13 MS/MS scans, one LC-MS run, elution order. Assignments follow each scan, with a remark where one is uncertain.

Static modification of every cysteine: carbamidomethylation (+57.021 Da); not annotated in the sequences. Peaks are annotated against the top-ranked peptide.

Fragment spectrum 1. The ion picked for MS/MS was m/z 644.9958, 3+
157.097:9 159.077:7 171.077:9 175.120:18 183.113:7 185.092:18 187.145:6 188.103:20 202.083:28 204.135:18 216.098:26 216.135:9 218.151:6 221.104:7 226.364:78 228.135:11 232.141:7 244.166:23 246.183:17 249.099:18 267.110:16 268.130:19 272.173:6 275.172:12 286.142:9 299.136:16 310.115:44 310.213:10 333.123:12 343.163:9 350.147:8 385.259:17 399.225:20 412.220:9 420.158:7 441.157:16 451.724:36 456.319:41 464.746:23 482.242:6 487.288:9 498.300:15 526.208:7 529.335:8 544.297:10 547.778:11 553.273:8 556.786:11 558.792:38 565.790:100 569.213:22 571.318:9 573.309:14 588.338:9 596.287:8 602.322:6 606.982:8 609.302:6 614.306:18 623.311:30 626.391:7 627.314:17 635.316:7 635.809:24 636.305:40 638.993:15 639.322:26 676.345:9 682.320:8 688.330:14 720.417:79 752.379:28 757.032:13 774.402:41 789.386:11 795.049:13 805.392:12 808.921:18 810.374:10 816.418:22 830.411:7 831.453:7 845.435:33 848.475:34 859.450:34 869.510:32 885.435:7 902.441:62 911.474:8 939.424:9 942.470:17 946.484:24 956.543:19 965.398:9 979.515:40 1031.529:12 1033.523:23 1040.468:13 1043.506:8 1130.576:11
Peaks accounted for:
204.135,y2
275.172,y3
676.345,y6
805.392,y7
902.441,y8
451.724,y8^2
688.330,y12^2
752.379,y13^2
808.921,y14^2
859.450,y15^2
606.982,y16^3
216.098,b2
816.418,b7
1031.529,b9
299.136,b3-H2O
412.220,b4-H2O
885.435,b8-H2O
188.103,a2
638.993,prec-H2O^3
639.322,prec-NH3^3
Possible peptides:
* NTTIKEESKPEQCLAGK (0.99)
From protein: Phosphatidate phosphatase LPIN1 (LPIN1, Q14693)
Protein positions: 561-577
Probably co-isolated: ASPSTAGETPSGVK (2+), giving b2 159.077, y2 246.183, b4 343.163, y5 487.288, y6 588.338, y8 774.402, y9 845.435, y10 946.484, y11 1033.523, y12 1130.576

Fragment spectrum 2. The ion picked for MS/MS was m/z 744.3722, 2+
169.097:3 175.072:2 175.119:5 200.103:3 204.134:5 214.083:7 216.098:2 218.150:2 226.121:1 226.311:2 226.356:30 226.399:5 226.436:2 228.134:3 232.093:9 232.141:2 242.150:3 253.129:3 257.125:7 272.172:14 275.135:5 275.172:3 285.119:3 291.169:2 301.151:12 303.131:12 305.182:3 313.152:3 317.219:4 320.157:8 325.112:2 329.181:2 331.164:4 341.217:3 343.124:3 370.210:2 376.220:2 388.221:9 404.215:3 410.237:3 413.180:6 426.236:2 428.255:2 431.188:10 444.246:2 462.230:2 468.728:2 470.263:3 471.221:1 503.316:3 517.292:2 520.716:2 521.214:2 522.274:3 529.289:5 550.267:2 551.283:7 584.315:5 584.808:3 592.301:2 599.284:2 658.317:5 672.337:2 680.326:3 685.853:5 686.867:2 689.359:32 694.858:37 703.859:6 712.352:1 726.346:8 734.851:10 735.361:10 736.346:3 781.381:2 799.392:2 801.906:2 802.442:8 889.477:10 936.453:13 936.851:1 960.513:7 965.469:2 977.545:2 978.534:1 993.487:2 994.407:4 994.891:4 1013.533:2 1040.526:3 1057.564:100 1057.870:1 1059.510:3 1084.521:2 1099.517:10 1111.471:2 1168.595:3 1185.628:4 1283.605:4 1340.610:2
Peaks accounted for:
175.119,y1
592.301,y5
689.359,y6
802.442,y7
889.477,y8
960.513,y9
1057.564,y10
529.289,y10^2
1185.628,y11
175.072,b2
232.093,b3
303.131,b4
431.188,b5
599.284,b7
799.392,b9
672.337,y6-NH3
1040.526,y10-NH3
1168.595,y11-NH3
584.315,y11-H2O^2
584.808,y11-NH3^2
214.083,b3-H2O
285.119,b4-H2O
413.180,b5-H2O
781.381,b9-H2O
275.135,a4
169.097,int(PA)
200.103,int(AQ)
216.098,int(SQ)
226.121,int(QP)
257.125,int(GAQ)
Possible peptides:
* SSGAQPASLPTTSQR (0.90)
From protein: Protein phosphatase 1D (PPM1D, O15297)
Protein positions: 558-572

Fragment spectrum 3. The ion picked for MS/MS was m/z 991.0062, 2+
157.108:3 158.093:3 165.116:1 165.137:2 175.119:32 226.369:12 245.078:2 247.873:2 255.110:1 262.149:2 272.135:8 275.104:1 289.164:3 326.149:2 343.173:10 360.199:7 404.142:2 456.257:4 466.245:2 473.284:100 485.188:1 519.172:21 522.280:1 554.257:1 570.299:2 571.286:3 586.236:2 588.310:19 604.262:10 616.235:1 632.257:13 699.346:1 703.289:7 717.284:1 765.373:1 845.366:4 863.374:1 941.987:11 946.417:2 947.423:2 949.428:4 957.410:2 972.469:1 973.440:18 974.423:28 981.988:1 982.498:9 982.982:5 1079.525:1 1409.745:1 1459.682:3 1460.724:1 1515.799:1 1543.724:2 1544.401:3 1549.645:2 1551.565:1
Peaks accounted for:
175.119,y1
466.245,y4
522.280,b4
1515.799,b13
157.108,y1-H2O
158.093,y1-NH3
699.346,b6-NH3
981.988,prec-H2O^2
982.498,prec-NH3^2
Possible peptides:
* RHEVPPHVYAVTEGAYR (0.60)
* RDALHHQEARAGPPAAGAR (0.05)
The evidence is split between these peptides.

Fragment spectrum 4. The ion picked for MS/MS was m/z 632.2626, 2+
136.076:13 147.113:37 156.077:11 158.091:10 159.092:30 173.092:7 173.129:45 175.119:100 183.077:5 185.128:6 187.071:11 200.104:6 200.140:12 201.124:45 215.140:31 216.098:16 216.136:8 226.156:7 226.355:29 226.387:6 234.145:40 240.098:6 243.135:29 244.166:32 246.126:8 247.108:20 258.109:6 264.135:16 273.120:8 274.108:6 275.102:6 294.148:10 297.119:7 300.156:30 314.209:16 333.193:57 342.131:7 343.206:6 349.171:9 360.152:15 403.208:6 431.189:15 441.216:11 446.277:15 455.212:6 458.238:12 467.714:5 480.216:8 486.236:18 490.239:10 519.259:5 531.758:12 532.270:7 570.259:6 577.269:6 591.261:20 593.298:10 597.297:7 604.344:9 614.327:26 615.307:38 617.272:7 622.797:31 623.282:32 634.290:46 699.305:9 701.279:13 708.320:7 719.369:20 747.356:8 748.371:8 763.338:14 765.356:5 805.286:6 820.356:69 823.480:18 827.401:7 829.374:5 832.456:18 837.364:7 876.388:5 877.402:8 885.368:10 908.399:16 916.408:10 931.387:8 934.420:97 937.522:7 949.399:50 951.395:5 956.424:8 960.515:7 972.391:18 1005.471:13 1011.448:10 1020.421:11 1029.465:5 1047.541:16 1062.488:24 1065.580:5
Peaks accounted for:
147.113,y1
294.148,y2
441.216,y3
570.259,y4
699.305,y5
885.368,y7
972.391,y8
908.399,y8-CH4SO
275.102,b2-NH3
264.135,a2
136.076,immonium Y
Possible peptides:
* QYSGEEEFM[Oxidation]K (0.90)
From protein: Unconventional myosin-Vc (MYO5C, Q9NQX4)
Protein positions: 1457-1466
Probably co-isolated: SLLEGEGSSGGGGR (2+), giving y1 175.119, b2 201.124, b3 314.209, y5 403.208, y6 490.239, y7 577.269, y8 634.290, y9 763.338, y10 820.356, y11 949.399, y12 1062.488

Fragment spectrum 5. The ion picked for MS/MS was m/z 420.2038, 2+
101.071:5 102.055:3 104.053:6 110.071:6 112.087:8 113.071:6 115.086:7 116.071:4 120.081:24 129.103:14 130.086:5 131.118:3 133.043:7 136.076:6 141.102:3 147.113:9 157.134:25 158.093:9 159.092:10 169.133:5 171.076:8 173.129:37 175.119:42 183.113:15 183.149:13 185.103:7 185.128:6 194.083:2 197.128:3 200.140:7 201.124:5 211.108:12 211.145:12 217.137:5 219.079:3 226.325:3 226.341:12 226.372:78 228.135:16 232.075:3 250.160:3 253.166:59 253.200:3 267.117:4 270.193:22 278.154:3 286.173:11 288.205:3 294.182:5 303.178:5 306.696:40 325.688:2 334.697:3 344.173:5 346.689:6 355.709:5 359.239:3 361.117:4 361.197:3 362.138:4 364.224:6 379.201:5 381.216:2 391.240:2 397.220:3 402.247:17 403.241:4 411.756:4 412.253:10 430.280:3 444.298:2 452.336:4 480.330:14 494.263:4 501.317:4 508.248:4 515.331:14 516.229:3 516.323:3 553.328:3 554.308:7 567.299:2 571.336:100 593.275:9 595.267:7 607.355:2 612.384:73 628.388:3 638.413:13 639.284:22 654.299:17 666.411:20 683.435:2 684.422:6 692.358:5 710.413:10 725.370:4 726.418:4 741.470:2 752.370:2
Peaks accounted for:
147.113,y1
278.154,y2
379.201,y3
508.248,y4
639.284,y5
752.370,y6
201.124,b2
129.103,y1-H2O
130.086,y1-NH3
183.113,b2-H2O
173.129,a2
102.055,immonium E
104.053,immonium M
Possible peptides:
* SLMETMK (0.90)

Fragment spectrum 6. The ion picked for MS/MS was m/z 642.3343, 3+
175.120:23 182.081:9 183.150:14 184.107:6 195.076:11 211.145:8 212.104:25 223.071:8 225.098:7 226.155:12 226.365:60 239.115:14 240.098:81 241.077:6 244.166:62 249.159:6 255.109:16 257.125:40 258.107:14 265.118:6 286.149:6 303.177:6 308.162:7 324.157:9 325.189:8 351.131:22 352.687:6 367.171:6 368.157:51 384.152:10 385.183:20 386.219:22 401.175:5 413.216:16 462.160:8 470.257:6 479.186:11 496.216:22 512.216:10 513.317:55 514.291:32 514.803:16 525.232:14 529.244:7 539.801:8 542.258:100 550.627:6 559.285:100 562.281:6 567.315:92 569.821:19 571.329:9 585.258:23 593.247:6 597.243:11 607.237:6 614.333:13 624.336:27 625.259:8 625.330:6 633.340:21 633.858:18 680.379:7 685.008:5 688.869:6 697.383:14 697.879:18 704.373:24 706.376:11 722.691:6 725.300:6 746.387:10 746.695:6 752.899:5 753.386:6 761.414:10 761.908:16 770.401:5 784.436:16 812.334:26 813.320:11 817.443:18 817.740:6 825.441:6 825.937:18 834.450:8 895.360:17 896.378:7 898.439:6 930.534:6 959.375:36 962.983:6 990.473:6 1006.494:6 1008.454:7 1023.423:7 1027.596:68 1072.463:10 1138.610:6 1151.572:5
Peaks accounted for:
244.166,y2
470.257,y4
567.315,y5
704.373,y6
352.687,y6^2
817.443,y7
930.534,y8
1027.596,y9
514.291,y9^2
706.376,y12^2
770.401,y13^2
834.450,y14^2
258.107,b2
226.155,y2-H2O
1138.610,y10-NH3
569.821,y10-NH3^2
633.340,y11-H2O^2
633.858,y11-NH3^2
697.383,y12-H2O^2
697.879,y12-NH3^2
761.414,y13-H2O^2
761.908,y13-NH3^2
825.441,y14-H2O^2
825.937,y14-NH3^2
240.098,b2-H2O
241.077,b2-NH3
368.157,b3-H2O
496.216,b4-H2O
625.259,b5-NH3
385.183,int(QQQ)
Possible peptides:
* EQQQQQQPLLHPPEPK (0.99)
From protein: Insulin receptor substrate 1 (IRS1, P35568)
Protein positions: 876-891

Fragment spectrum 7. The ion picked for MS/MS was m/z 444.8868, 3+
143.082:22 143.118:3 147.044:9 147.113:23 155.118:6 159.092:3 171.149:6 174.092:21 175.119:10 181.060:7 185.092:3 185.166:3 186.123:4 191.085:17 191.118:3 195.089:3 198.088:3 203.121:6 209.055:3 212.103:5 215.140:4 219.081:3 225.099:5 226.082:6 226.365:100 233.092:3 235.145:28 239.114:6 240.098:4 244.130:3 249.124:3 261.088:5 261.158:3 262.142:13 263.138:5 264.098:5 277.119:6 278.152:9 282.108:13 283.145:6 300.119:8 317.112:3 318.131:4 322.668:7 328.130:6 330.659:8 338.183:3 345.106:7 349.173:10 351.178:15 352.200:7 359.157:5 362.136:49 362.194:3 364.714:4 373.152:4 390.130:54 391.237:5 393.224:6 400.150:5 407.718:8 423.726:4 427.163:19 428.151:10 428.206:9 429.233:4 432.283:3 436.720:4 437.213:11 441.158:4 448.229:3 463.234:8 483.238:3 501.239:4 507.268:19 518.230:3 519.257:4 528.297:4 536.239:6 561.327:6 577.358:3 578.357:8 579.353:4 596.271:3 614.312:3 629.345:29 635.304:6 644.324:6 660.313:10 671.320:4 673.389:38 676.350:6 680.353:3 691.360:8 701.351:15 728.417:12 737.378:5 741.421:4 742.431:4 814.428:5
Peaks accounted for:
175.119,y1
393.224,y3
507.268,y4
644.324,y5
322.668,y5^2
701.351,y6
351.178,y6^2
814.428,y7
407.718,y7^2
463.234,y8-H2O^2
225.099,b2-H2O
226.082,b2-NH3
373.152,b3-NH3
671.320,b6-H2O
Possible peptides:
* QNFEIGHNFAR (0.90)
From protein: Dedicator of cytokinesis protein 6 (DOCK6, Q96HP0)
Protein positions: 1491-1501

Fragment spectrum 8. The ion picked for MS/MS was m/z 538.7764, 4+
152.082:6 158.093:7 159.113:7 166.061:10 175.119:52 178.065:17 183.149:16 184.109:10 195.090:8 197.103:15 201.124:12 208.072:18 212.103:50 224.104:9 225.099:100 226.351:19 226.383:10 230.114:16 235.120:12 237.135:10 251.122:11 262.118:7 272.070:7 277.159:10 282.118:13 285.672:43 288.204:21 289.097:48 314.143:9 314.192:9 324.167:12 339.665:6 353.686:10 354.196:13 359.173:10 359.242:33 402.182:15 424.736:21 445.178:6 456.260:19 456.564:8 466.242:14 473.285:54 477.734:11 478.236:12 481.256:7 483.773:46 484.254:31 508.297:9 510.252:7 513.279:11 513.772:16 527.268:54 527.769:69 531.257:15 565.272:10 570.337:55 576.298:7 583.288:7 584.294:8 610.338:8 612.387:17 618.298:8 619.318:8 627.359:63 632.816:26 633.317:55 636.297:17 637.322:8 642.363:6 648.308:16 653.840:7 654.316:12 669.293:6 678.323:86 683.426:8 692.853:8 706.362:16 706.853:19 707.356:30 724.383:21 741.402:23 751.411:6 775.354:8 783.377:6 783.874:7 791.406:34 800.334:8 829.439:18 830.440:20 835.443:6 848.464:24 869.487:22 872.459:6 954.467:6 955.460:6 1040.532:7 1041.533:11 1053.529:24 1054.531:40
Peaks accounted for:
175.119,y1
288.204,y2
359.242,y3
473.285,y4
570.337,y5
285.672,y5^2
627.359,y6
741.402,y7
225.099,b2
282.118,b3
954.467,b8
477.734,b8^2
1053.529,b9
527.268,b9^2
632.816,b11^2
158.093,y1-NH3
456.260,y4-NH3
277.159,y5-NH3^2
610.338,y6-NH3
783.377,b14-NH3^2
197.103,a2
359.173,int(PNF)
481.256,int(PHFV)
478.236,b8^2 isotope
527.769,b9^2 isotope
783.874,b14-NH3^2 isotope
Possible peptides:
* SHGYKPHFVPNFNGPNAIR (0.99)
From protein: Protein FAM83B (FAM83B, Q5T0W9)
Protein positions: 355-373

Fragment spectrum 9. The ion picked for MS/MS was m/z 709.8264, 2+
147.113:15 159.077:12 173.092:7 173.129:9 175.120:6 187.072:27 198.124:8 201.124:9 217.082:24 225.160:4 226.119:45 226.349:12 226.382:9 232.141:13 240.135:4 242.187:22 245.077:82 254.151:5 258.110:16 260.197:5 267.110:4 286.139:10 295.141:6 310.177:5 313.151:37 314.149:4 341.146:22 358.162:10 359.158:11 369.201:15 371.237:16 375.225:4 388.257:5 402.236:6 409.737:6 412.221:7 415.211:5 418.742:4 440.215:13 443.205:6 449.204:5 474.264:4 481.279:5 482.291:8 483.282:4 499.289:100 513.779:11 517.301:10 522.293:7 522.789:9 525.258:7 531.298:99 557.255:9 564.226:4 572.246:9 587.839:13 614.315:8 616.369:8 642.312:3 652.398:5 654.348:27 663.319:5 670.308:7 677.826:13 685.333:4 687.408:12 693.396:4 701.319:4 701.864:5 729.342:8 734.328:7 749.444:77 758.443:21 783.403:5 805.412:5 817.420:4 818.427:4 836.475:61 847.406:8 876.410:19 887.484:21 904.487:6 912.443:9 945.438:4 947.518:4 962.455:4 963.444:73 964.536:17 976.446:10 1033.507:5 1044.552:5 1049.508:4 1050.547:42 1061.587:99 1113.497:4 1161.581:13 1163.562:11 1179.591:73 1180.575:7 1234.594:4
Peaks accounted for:
147.113,y1
310.177,y2
734.328,y5
847.406,y6
976.446,y7
1113.497,y8
557.255,y8^2
159.077,b2
443.205,b4
572.246,b5
685.333,b6
783.403,y6-CH4SO
912.443,y7-CH4SO
1049.508,y8-CH4SO
525.258,y8-CH4SO^2
415.211,a4
677.826,prec-CH4SO^2
701.319,prec-NH3^2
Possible peptides:
* ASFHELYNM[Oxidation]YK (0.90)
From protein: Unconventional myosin-VI (MYO6, Q9UM54)
Protein positions: 709-719
Probably co-isolated: DELPQSPGLIHGR (2+), giving y1 175.120, y2 232.141, b2 245.077, b3 358.162, y3 369.201, b6 670.308, y7 749.444, y8 836.475, y9 964.536, b10 1050.547, y10 1061.587

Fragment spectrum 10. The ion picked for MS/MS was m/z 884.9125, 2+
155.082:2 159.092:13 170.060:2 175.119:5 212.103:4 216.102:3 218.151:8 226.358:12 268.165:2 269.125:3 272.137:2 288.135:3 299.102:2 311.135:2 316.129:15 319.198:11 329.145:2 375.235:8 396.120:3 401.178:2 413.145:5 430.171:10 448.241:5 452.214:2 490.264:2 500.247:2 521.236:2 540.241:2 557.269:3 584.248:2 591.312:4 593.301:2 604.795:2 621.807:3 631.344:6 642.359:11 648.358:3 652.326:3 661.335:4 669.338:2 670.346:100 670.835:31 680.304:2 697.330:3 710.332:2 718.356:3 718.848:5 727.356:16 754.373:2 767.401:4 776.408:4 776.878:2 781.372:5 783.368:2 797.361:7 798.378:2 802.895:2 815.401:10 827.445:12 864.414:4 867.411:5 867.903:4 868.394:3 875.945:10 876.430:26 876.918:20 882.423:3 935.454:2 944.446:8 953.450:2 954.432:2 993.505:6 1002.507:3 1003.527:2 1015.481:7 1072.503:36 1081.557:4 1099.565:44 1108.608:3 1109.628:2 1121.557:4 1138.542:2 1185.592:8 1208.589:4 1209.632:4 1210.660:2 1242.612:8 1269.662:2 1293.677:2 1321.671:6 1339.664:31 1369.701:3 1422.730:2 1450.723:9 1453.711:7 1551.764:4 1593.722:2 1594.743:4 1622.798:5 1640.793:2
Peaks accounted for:
175.119,y1
375.235,y3
490.264,y4
591.312,y5
815.401,y7
944.446,y8
1015.481,y9
1072.503,y10
1185.592,y11
593.301,y11^2
1242.612,y12
621.807,y12^2
1339.664,y13
1453.711,y14
727.356,y14^2
316.129,b2
430.171,b3
584.248,b5
697.330,b6
954.432,b9
798.378,y7-NH3
661.335,y13-H2O^2
718.356,y14-H2O^2
718.848,y14-NH3^2
783.368,y15-NH3^2
413.145,b3-NH3
680.304,b6-NH3
288.135,a2
669.338,a6
155.082,int(PG)
212.103,int(NP)
268.165,int(PGL)
269.125,int(NPG)
159.092,immonium W
Possible peptides:
* WENPGLGAESHTDSLR (0.90)
From protein: LIM domain and actin-binding protein 1 (LIMA1, Q9UHB6)
Protein positions: 76-91
Probably co-isolated: DREVGIPPEQSLETAK (2+), giving y2 218.151, b2 272.137, y3 319.198, b3 401.178, y4 448.241, b4 500.247, b5 557.269, y6 648.358, b9 993.505, y9 1002.507, y10 1099.565, b10 1121.557, b11 1208.589, b12 1321.671, b13 1450.723, b14 1551.764, b15 1622.798

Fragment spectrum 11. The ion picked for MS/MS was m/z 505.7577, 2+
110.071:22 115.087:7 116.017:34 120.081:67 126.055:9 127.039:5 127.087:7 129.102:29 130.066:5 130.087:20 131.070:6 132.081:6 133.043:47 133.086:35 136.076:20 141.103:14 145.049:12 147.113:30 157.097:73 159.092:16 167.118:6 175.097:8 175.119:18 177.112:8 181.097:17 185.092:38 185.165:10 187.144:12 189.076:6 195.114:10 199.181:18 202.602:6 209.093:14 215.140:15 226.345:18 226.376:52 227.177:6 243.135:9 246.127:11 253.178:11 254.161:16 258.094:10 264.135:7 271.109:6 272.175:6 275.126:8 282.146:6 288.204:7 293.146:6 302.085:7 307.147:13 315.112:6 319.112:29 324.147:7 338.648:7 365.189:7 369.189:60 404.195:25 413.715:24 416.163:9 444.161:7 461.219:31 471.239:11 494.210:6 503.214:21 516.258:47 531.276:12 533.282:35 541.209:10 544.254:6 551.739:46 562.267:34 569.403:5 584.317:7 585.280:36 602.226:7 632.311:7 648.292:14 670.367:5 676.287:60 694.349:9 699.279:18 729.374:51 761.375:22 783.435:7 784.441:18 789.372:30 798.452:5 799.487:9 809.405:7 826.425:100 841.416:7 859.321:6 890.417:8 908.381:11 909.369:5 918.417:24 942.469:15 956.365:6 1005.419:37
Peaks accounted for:
175.119,y1
729.374,y5
365.189,y5^2
826.425,y6
413.715,y6^2
185.092,b2
282.146,b3
809.405,y6-NH3
264.135,b3-H2O
157.097,a2
120.081,immonium F
136.076,immonium Y
Possible peptides:
* SPPPFFYR (0.95)
From protein: Protein phosphatase Slingshot homolog 1 (SSH1, Q8WYL5)
Protein positions: 897-904

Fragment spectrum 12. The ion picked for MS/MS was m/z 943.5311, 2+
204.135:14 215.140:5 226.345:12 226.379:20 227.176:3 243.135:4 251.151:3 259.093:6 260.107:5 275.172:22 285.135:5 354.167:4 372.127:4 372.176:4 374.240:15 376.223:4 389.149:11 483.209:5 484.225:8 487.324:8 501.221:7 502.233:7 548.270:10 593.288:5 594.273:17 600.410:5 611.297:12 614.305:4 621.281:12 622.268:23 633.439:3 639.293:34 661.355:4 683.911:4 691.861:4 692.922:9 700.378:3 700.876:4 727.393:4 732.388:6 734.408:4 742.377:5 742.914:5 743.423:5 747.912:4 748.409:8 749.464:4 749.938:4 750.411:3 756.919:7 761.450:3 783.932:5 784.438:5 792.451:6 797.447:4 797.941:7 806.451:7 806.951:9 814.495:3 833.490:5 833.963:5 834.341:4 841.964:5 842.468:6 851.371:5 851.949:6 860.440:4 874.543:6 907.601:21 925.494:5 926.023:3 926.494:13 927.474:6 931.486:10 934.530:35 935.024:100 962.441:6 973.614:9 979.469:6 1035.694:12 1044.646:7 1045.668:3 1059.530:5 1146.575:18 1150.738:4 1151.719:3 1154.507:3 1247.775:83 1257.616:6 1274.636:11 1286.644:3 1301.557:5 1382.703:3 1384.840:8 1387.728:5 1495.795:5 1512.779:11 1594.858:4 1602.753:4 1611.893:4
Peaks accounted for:
204.135,y2
275.172,y3
374.240,y4
487.324,y5
600.410,y6
907.601,y9
1035.694,y10
1247.775,y12
1384.840,y13
692.922,y13^2
749.464,y14^2
260.107,b2
389.149,b3
502.233,b4
639.293,b5
851.371,b7
979.469,b8
700.378,b12^2
756.919,b13^2
1611.893,b14
806.451,b14^2
841.964,b15^2
683.911,y13-H2O^2
372.127,b3-NH3
484.225,b4-H2O
621.281,b5-H2O
622.268,b5-NH3
834.341,b7-NH3
962.441,b8-NH3
1382.703,b12-NH3
691.861,b12-NH3^2
1495.795,b13-NH3
747.912,b13-H2O^2
748.409,b13-NH3^2
1594.858,b14-NH3
797.447,b14-H2O^2
797.941,b14-NH3^2
611.297,a5
934.530,prec-H2O^2
935.024,prec-NH3^2
215.140,int(EL-CO)
227.176,int(IL)
243.135,int(EL)
251.151,int(LH)
633.439,int(PPILLV)
700.876,b12^2 isotope
806.951,b14^2 isotope
842.468,b15^2 isotope
Possible peptides:
* QMELHPDKPPILLVAGK (0.99)
From protein: Unconventional myosin-VI (MYO6, Q9UM54)
Protein positions: 1214-1230

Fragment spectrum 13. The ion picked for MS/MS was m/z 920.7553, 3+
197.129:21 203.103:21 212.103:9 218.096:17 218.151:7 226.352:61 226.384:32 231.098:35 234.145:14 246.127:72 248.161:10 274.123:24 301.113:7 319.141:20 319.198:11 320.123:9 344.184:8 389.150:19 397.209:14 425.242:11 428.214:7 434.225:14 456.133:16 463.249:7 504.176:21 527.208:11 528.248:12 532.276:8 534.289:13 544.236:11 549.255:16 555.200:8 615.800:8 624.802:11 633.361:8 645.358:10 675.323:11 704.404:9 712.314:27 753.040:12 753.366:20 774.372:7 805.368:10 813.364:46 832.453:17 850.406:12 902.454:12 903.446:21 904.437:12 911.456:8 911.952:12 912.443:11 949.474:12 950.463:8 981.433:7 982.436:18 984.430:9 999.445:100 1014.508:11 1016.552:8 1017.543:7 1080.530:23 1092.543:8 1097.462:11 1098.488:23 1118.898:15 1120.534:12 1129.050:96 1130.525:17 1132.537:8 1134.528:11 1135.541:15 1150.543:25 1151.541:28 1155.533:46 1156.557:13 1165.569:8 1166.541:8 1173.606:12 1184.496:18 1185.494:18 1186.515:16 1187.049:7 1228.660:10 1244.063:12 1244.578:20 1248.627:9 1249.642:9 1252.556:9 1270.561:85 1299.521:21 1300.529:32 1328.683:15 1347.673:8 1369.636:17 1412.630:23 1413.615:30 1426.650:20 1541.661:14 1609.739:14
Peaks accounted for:
218.151,y2
319.198,y3
463.249,y5
534.289,y6
633.361,y7
704.404,y8
832.453,y10
1092.543,y12
1080.530,y21^2
1129.050,y22^2
1244.063,y24^2
274.123,b2
389.150,b3
504.176,b4
1166.541,b10
344.184,y8-NH3^2
1120.534,y22-NH3^2
1184.496,b22-NH3^2
246.127,a2
544.236,int(REEE)
Possible peptides:
* CLDDPPAQIREEEDEMGAAVASGTAK (0.99)
From protein: Phosphatidylinositol 4-kinase beta (PI4KB, Q9UBF8)
Protein positions: 89-114

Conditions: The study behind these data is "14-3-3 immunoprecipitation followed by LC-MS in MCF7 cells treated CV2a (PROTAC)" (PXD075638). The sample material stems from Homo sapiens. Conditions of this sample: strain: MCF7; material: cells; extract: pan-14-3-3 immunoprecipitation. Proteins were digested with trypsin. Spectra were recorded on Orbitrap Exploris 480 using HCD fragmentation.